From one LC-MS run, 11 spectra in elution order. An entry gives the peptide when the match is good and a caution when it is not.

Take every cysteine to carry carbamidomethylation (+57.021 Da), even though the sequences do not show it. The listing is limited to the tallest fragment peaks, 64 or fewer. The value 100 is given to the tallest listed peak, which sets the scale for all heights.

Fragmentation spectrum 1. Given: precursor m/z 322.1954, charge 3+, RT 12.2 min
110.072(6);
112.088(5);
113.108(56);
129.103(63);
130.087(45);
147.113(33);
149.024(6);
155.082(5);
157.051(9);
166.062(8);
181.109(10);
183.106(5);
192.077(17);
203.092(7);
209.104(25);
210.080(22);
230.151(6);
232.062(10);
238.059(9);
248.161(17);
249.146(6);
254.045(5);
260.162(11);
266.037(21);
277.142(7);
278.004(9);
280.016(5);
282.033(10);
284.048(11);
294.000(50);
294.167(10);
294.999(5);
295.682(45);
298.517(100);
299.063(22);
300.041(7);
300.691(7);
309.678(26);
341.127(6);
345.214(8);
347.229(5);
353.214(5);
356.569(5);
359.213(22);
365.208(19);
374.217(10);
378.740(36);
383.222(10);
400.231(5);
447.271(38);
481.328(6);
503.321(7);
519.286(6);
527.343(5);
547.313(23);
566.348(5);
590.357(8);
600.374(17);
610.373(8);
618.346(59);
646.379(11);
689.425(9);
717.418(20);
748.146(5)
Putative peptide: AHRPGVVTK (confidence 0.99)
Precursor mass error: +3.1 ppm
Intensity explained: 54%
Fragment matches: 110.072 [imm. H], 112.088 [imm. R-NH3], 129.103 [y1-H2O], 130.087 [y1-NH3], 147.113 [y1], 181.109 [a2], 183.106 [b3++], 209.104 [b2], 230.151 [y2-H2O], 248.161 [y2], 298.517 [y8+++], 300.691 [y6++], 309.678 [b6++], 347.229 [y3], 359.213 [b7++], 365.208 [b3], 378.740 [y7++], 447.271 [y8++], 503.321 [y5], 590.357 [a6], 600.374 [y6], 618.346 [b6], 689.425 [a7], 717.418 [b7]

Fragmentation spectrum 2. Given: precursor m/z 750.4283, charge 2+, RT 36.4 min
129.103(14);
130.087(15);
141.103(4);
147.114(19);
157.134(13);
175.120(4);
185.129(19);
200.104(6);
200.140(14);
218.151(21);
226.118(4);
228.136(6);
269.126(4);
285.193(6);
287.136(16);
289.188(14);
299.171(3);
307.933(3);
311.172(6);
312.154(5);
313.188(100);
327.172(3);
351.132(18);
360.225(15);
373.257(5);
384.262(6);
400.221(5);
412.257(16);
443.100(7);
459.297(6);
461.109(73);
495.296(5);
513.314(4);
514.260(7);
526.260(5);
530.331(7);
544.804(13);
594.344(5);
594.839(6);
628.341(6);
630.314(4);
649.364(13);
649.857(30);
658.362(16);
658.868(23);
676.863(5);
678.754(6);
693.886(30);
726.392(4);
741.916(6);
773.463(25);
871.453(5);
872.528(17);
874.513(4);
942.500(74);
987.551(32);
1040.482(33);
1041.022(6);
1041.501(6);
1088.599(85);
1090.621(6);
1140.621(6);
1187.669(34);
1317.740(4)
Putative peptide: LAQVTDVDKAVAAAK (confidence 0.99)
Precursor mass error: +4.4 ppm
Intensity explained: 66%
Fragment matches: 129.103 [y1-H2O], 130.087 [y1-NH3], 147.114 [y1], 157.134 [a2], 185.129 [b2], 200.104 [internal-AQ], 200.140 [y2-H2O], 218.151 [y2], 228.136 [internal-QV], 285.193 [a3], 289.188 [y3], 299.171 [internal-AQV], 313.188 [b3], 360.225 [y4], 384.262 [a4], 400.221 [internal-AQVT], 412.257 [b4], 459.297 [y5], 495.296 [b5-H2O], 530.331 [y6], 544.804 [y11++], 594.344 [y12++], 628.341 [b6], 649.364 [y13-H2O++], 649.857 [y13-NH3++], 658.362 [y13++], 658.868 [y13++ iso1], 693.886 [y14++], 741.916 [parent-NH3++], 773.463 [y8], 872.528 [y9], 987.551 [y10], 1088.599 [y11], 1140.621 [b11], 1187.669 [y12]

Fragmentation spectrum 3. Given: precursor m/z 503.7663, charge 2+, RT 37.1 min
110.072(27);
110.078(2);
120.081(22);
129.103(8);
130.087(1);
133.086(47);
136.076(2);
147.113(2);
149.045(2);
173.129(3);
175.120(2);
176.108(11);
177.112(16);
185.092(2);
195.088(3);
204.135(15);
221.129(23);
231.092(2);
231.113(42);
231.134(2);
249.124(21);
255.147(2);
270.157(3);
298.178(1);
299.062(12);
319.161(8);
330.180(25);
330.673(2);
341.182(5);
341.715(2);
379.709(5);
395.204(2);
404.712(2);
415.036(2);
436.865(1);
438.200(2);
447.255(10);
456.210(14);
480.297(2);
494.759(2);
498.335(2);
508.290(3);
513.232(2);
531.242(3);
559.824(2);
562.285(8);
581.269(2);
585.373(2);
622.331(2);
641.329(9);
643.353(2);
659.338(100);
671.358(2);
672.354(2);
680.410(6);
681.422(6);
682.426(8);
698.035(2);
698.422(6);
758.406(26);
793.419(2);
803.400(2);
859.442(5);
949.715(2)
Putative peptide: FTVPDKDGK (confidence 0.99)
Precursor mass error: +4.9 ppm
Intensity explained: 63%
Fragment matches: 120.081 [imm. F], 129.103 [y1-H2O], 130.087 [y1-NH3], 147.113 [y1], 204.135 [y2], 221.129 [a2], 231.113 [b2-H2O], 249.124 [b2], 298.178 [internal-TVP], 319.161 [y3], 330.180 [b3-H2O], 341.182 [internal-PDK], 379.709 [y7++], 447.255 [y4], 456.210 [internal-PDKD], 494.759 [parent-H2O++], 513.232 [internal-PDKDG], 562.285 [y5], 641.329 [y6-H2O], 659.338 [y6], 758.406 [y7], 803.400 [b7], 859.442 [y8]

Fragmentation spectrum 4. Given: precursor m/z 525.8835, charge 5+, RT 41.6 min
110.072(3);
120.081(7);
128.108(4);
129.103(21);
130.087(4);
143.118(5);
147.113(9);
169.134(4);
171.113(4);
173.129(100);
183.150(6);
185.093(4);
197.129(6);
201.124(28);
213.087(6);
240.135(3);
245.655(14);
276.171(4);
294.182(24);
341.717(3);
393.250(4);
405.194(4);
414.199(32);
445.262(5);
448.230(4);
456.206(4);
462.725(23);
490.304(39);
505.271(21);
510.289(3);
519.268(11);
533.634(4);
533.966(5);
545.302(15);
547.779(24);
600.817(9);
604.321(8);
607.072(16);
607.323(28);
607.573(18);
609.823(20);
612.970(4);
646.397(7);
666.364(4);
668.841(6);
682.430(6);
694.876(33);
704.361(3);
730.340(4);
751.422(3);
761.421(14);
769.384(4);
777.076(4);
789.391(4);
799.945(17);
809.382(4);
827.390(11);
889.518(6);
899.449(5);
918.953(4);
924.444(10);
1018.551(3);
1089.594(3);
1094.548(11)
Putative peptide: TVPDKDGKADPLGLEAEKDGVPVFK (confidence 0.99)
Precursor mass error: +4.3 ppm
Intensity explained: 60%
Fragment matches: 120.081 [imm. F], 129.103 [y1-H2O], 130.087 [y1-NH3], 143.118 [internal-LG-CO], 147.113 [y1], 171.113 [internal-LG], 173.129 [a2], 185.093 [internal-PD-CO], 197.129 [y3++], 201.124 [b2], 213.087 [internal-PD], 245.655 [y4++], 276.171 [y2-H2O], 294.182 [y2], 393.250 [y3], 445.262 [y8++], 448.230 [b9-NH3++], 456.206 [internal-PDKD], 490.304 [y4], 533.634 [y15+++], 533.966 [y15+++ iso1], 545.302 [y10++], 600.817 [y11-H2O++], 609.823 [y11++], 646.397 [y6], 666.364 [y12++], 694.876 [y13++], 751.422 [y14++], 761.421 [y7], 799.945 [y15++], 889.518 [y8], 1018.551 [y9], 1089.594 [y10]

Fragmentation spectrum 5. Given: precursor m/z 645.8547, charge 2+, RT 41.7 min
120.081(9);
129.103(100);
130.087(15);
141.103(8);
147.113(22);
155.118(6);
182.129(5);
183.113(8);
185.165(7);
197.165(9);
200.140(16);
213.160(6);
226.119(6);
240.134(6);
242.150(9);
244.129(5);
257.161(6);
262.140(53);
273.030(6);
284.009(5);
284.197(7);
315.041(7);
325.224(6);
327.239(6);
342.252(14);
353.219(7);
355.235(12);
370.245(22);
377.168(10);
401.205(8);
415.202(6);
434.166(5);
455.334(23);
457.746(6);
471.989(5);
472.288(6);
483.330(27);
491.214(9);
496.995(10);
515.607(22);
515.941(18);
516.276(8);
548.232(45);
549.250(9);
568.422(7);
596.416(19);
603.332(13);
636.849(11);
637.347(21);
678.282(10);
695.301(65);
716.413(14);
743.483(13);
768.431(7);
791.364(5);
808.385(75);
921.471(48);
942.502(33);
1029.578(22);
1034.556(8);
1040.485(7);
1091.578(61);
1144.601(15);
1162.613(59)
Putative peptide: KAGLILFGNDDK (confidence 0.90)
Precursor mass error: -2.4 ppm
Intensity explained: 77%
Fragment matches: 120.081 [imm. F], 129.103 [y1-H2O], 130.087 [y1-NH3], 147.113 [y1], 182.129 [b2-H2O], 183.113 [b2-NH3], 200.140 [b2], 240.134 [b3-NH3], 242.150 [internal-AGL], 244.129 [y2-H2O], 257.161 [b3], 262.140 [y2], 284.197 [internal-GLI], 342.252 [a4], 353.219 [b4-NH3], 355.235 [internal-AGLI], 370.245 [b4], 377.168 [y3], 434.166 [internal-FGND], 455.334 [a5], 483.330 [b5], 491.214 [y4], 548.232 [y5], 568.422 [a6], 596.416 [b6], 636.849 [parent-H2O++], 637.347 [parent-NH3++], 695.301 [y6], 743.483 [b7], 791.364 [y7-NH3], 808.385 [y7], 921.471 [y8], 1029.578 [b10], 1034.556 [y9], 1091.578 [y10], 1144.601 [b11], 1162.613 [y11]

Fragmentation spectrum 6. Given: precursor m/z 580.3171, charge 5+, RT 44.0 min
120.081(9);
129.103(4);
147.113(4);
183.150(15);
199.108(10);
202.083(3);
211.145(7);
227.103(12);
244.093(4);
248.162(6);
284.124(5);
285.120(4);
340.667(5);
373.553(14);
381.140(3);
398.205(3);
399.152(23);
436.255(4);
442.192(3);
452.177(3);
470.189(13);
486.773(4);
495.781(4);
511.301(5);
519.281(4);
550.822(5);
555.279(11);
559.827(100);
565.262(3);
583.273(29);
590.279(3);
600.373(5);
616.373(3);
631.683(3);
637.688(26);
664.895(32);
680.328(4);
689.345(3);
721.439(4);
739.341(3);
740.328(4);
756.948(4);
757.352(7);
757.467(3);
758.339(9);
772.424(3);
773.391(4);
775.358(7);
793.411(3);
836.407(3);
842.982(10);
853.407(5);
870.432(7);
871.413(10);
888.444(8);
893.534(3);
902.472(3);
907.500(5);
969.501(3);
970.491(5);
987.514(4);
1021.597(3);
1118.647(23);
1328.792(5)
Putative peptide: NSTLNTSGLVPEGDALPIPGAHRPGVVTK (confidence 0.99)
Precursor mass error: +2.9 ppm
Intensity explained: 83%
Fragment matches: 129.103 [y1-H2O], 147.113 [y1], 183.150 [internal-LP-CO], 199.108 [internal-PE-CO], 202.083 [b2], 211.145 [internal-LP], 227.103 [internal-PE], 244.093 [internal-GDA], 248.162 [y2], 284.124 [internal-PEG], 285.120 [b3-H2O], 373.553 [y11+++], 398.205 [b4-H2O], 399.152 [internal-PEGD], 436.255 [internal-PIPGA], 470.189 [internal-PEGDA], 511.301 [y10++], 519.281 [internal-PGAHR], 550.822 [y11-H2O++], 559.827 [y11++], 583.273 [internal-PEGDAL], 600.373 [y6], 616.373 [y12++], 637.688 [y19+++], 664.895 [y13++], 721.439 [y14++], 757.352 [b8-H2O], 758.339 [b8-NH3], 775.358 [b8], 842.982 [y17++], 870.432 [b9-H2O], 871.413 [b9-NH3], 888.444 [b9], 893.534 [y8], 907.500 [y18++], 969.501 [b10-H2O], 970.491 [b10-NH3], 987.514 [b10], 1021.597 [y10], 1118.647 [y11], 1328.792 [y13]

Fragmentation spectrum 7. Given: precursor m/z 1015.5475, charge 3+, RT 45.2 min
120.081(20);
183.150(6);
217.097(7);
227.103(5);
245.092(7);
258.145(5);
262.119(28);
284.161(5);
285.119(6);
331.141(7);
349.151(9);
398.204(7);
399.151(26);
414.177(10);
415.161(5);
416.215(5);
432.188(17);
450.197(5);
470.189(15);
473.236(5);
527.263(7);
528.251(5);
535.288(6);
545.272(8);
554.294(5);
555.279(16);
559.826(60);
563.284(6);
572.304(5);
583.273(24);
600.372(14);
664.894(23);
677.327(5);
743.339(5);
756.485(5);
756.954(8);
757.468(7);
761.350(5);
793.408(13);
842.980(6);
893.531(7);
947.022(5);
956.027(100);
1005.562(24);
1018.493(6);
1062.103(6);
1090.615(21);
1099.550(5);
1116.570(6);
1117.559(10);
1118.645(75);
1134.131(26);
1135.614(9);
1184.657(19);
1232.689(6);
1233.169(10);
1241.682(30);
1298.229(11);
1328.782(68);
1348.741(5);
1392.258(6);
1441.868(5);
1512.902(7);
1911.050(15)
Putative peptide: FNSTLNTSGLVPEGDALPIPGAHRPGVVTK (confidence 0.99)
Precursor mass error: +3.8 ppm
Intensity explained: 85%
Fragment matches: 120.081 [imm. F], 227.103 [internal-PE], 245.092 [b2-NH3], 258.145 [internal-SGL], 262.119 [b2], 331.141 [b3-H2O], 349.151 [b3], 399.151 [internal-PEGD], 416.215 [internal-NSTL], 432.188 [b4-H2O], 450.197 [b4], 470.189 [internal-PEGDA], 535.288 [a5], 545.272 [b5-H2O], 559.826 [y11++], 563.284 [b5], 583.273 [internal-PEGDAL], 600.372 [y6], 664.894 [y13++], 677.327 [b6], 756.954 [y15++], 761.350 [b7-NH3], 842.980 [y17++], 893.531 [y8], 947.022 [y19-H2O++], 956.027 [y19++], 1005.562 [y20++], 1018.493 [b10-NH3], 1062.103 [y21++], 1090.615 [y22++], 1116.570 [b11-H2O], 1117.559 [b11-NH3], 1118.645 [y11], 1134.131 [y23++], 1184.657 [y24++], 1233.169 [y25-NH3++], 1241.682 [y25++], 1298.229 [y26++], 1328.782 [y13], 1348.741 [y27++], 1392.258 [y28++], 1441.868 [y14], 1512.902 [y15], 1911.050 [y19]

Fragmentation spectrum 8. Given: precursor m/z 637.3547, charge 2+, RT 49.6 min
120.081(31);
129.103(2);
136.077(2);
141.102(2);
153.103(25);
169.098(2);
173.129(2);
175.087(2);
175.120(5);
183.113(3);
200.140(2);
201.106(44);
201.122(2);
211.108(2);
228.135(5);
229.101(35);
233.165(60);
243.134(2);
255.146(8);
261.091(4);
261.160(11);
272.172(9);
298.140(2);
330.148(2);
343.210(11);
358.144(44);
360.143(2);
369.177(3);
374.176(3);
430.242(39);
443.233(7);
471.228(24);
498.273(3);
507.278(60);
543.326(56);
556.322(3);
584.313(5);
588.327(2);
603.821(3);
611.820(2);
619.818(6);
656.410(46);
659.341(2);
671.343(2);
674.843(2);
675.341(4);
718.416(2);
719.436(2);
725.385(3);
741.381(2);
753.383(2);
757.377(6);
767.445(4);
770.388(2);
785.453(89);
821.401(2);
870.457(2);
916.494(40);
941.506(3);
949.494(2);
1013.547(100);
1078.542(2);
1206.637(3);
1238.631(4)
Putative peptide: FIPMEIISAPR (confidence 0.99)
Precursor mass error: +3.8 ppm
Intensity explained: 86%
Fragment matches: 120.081 [imm. F], 141.102 [internal-AP-CO], 169.098 [internal-AP], 175.120 [y1], 201.106 [internal-PM-CO], 229.101 [internal-PM], 233.165 [a2], 243.134 [internal-EI], 255.146 [y2-NH3], 261.091 [internal-ME], 261.160 [b2], 272.172 [y2], 343.210 [y3], 358.144 [internal-PME], 374.176 [internal-MEI], 430.242 [y4], 471.228 [internal-IPME], 498.273 [y9-H2O++], 507.278 [y9++], 543.326 [y5], 584.313 [internal-PMEII], 656.410 [y6], 671.343 [internal-PMEIIS], 767.445 [y7-H2O], 785.453 [y7], 916.494 [y8], 1013.547 [y9]

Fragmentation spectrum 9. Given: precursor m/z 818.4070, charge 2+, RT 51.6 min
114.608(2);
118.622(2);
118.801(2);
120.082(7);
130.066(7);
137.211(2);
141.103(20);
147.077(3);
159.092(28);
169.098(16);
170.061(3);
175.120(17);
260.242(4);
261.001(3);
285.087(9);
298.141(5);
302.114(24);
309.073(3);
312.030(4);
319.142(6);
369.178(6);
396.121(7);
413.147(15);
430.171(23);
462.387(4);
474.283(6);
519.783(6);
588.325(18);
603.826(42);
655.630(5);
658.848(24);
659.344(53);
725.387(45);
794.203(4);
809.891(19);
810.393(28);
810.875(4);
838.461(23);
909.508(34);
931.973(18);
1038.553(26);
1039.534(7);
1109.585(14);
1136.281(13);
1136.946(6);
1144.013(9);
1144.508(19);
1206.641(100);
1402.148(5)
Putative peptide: WDQPAEAIHNWIR (confidence 0.99)
Precursor mass error: +2.5 ppm
Intensity explained: 81%
Fragment matches: 141.103 [internal-PA-CO], 159.092 [imm. W], 169.098 [internal-PA], 175.120 [y1], 298.141 [internal-PAE], 302.114 [b2], 369.178 [internal-PAEA], 413.147 [b3-NH3], 430.171 [b3], 474.283 [y3], 519.783 [y8++], 588.325 [y4], 603.826 [y10++], 658.848 [y11-H2O++], 659.344 [y11-NH3++], 725.387 [y5], 809.891 [parent-NH3++], 810.393 [parent-NH3++ iso1], 838.461 [y6], 909.508 [y7], 1038.553 [y8], 1109.585 [y9], 1144.508 [b10-H2O], 1206.641 [y10]

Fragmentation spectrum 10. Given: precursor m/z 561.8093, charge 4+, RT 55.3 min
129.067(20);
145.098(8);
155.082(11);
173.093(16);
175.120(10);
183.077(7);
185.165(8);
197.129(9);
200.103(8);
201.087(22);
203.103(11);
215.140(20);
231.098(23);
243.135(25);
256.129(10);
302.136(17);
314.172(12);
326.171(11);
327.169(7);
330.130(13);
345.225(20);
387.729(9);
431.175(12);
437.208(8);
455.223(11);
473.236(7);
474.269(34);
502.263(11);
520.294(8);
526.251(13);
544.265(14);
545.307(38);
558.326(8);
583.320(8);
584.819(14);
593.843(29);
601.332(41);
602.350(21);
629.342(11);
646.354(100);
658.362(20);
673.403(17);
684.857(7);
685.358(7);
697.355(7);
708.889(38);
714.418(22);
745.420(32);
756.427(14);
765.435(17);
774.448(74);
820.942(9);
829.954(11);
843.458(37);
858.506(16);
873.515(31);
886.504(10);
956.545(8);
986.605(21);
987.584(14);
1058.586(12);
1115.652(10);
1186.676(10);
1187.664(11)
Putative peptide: KGAASSVLELTEAELVTAEAVR (confidence 0.99)
Precursor mass error: +3.2 ppm
Intensity explained: 44%
Fragment matches: 175.120 [y1], 200.103 [internal-GAA], 302.136 [internal-TEA], 314.172 [internal-AEL], 330.130 [internal-EAE], 345.225 [y3], 431.175 [internal-TEAE], 474.269 [y4], 502.263 [b6], 520.294 [b11-H2O++], 545.307 [y5], 583.320 [b7-H2O], 584.819 [b12-H2O++], 601.332 [b7], 629.342 [b13++], 646.354 [y6], 684.857 [b14-H2O++], 685.358 [b14-H2O++ iso1], 714.418 [b8], 745.420 [y7], 843.458 [b9], 858.506 [y8], 956.545 [b10], 1058.586 [y10]

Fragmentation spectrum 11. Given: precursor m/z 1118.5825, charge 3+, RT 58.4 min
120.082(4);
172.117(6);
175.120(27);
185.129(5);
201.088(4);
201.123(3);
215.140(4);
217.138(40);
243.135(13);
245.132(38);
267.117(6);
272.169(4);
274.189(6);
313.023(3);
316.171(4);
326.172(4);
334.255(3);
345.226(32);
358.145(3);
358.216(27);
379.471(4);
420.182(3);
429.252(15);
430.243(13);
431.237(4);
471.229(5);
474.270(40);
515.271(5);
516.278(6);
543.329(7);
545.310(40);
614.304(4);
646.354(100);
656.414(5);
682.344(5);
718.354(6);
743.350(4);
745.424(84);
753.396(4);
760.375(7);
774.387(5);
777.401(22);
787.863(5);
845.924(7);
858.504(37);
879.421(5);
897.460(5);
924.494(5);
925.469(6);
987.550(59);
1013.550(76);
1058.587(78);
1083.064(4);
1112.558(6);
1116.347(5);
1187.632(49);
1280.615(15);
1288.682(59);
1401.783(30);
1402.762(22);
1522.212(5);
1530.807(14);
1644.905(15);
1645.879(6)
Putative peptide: GKMILASN[+0.9840]FFKGAASSVLELTEAELVTAEAVR (confidence 0.55); else GKMILASNFFKGAASSVLELTEAELVTAEAVR at M+1 (confidence 0.35)
Fragment matches (first sequence): 120.082 [imm. F], 175.120 [y1], 185.129 [internal-LA], 201.088 [internal-EA], 201.123 [internal-VT], 215.140 [internal-LT], 217.138 [internal-MI-CO], 243.135 [internal-LE], 245.132 [internal-MI], 272.169 [b5++], 274.189 [y2], 345.226 [y3], 358.216 [internal-MIL], 429.252 [internal-MILA], 474.270 [y4], 543.329 [b5], 545.310 [y5], 646.354 [y6], 745.424 [y7], 858.504 [y8], 987.550 [y9], 1058.587 [y10], 1187.632 [y11], 1288.682 [y12], 1530.807 [y14]

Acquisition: The sample under study is from Homo sapiens. The fragmentation method was HCD.